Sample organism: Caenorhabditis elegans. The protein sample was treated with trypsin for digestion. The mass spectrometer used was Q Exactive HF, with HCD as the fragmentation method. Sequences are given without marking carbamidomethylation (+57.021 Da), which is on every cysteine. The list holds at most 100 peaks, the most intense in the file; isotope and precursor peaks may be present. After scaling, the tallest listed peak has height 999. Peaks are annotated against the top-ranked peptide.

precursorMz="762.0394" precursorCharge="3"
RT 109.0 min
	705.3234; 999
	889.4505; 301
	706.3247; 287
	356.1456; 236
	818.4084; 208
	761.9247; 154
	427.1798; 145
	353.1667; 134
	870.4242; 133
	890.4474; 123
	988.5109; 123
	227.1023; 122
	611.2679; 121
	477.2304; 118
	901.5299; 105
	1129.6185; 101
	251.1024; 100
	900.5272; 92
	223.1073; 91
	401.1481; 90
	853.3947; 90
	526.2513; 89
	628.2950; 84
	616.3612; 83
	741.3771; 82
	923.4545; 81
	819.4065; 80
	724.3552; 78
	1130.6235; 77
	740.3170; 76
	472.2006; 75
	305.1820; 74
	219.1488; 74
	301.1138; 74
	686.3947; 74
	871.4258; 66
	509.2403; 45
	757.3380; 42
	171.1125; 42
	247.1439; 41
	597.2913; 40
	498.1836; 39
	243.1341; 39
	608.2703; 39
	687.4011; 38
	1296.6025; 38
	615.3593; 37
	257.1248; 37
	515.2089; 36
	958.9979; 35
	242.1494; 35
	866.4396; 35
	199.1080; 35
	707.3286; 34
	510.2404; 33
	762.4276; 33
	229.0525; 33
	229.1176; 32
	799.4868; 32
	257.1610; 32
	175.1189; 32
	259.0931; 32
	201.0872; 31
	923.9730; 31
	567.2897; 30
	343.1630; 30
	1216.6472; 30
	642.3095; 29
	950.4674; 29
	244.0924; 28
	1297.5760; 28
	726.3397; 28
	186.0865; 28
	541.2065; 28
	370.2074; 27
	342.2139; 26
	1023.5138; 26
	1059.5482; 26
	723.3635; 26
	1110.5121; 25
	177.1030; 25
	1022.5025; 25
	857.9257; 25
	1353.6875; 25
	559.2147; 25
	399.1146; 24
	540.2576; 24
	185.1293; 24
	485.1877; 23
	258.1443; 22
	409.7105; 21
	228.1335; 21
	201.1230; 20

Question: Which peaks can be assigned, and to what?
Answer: internal-AV = 171.1125 | internal-AL = 185.1293 | internal-EP-28 = 199.1080 | internal-EA = 201.0872 | a2 = 201.1230 | internal-EP = 227.1023 | b2 = 229.1176 | internal-AVA = 242.1494 | internal-IE = 243.1341 | internal-NE = 244.0924 | internal-EE = 259.0931 | internal-NEG = 301.1138 | y3 = 305.1820 | b3 = 343.1630 | y7^2+ = 353.1667 | internal-EPE = 356.1456 | internal-PMGD = 401.1481 | y8^2+ = 409.7105 | internal-PEEA = 427.1798 | b4 = 472.2006 | y5 = 477.2304 | internal-EPEE = 485.1877 | internal-PEEAV = 526.2513 | internal-PMGDSA = 559.2147 | internal-PEEAVA = 597.2913 | y6 = 608.2703 | b6-17 = 611.2679 | b6 = 628.2950 | y7 = 705.3234 | y7 M+1 = 706.3247 | y7 M+2 = 707.3286 | b7-18 = 723.3635 | b7-17 = 724.3552 | b7 = 741.3771 | y8 = 818.4084 | y8 M+1 = 819.4065 | b8-17 = 853.3947 | b8 = 870.4242 | b8 M+1 = 871.4258 | y9 = 889.4505 | y9 M+1 = 890.4474 | y10 = 988.5109 | y11 = 1059.5482 | b12 = 1296.6025

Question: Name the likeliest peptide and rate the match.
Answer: IDNEGVIEPEEAVALPMGDSAK
How sure: confident
Also possible: none found
Apparently also in the isolation window: VFFDITIAGKPTGR/2 at m/z 761.43, with y1 = 175.1189 | b2 = 247.1439 | b4 = 509.2403 | y6 = 615.3593 | y7 = 686.3947 | y9 = 900.5272